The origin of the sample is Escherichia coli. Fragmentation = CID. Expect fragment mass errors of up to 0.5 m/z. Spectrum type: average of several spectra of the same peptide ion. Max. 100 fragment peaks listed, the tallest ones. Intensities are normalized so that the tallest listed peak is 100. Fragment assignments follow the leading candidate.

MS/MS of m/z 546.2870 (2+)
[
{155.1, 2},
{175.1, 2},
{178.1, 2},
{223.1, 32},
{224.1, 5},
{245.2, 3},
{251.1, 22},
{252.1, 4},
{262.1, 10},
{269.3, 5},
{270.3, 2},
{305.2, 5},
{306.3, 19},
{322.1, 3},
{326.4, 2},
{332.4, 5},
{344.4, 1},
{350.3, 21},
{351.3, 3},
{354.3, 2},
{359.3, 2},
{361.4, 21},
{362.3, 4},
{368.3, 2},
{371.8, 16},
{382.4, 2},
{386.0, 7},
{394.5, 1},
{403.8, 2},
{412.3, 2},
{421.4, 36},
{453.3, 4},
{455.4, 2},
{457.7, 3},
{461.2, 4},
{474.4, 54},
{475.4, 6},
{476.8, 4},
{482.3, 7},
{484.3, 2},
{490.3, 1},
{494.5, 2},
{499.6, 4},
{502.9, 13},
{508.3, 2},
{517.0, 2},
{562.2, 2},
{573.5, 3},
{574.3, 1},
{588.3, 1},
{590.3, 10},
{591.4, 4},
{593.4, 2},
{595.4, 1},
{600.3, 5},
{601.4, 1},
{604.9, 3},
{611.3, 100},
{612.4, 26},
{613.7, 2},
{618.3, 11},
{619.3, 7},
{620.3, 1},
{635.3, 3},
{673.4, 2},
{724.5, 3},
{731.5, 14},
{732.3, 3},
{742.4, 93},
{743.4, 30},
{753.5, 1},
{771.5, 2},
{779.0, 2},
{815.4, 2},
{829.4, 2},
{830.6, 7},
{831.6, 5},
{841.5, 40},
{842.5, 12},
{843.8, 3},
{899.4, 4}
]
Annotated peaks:
y2 262.1
y3 361.4
y4 474.4
y5 611.3
y5^2 306.3
y6 742.4
y6^2 371.8
y7 841.5
y7^2 421.4
y8^2 502.9
b2 251.1
b3 350.3
b5 618.3
b6 731.5
b7 830.6
y2-NH3 245.2
y6-H2O 724.5
b5-H2O 600.3
b8-H2O 899.4
a2 223.1
a3 322.1
a5 590.3
b3 isotope 351.3
y3 isotope 362.3
y4 isotope 475.4
b5-H2O isotope 601.4
y5 isotope 612.4
y6 isotope 743.4
y7 isotope 842.5
Possible identities:
- SYVMHLVSR (very high, 99%)
PTMs: none | Formula: C48H78N14O13S | Theoretical neutral mass: 1090.5593 Da | Share of listed intensity explained: 81% | Cleavages seen: 7 of 8 | Source protein: Anthranilate synthase component 1 (trpE, P00895)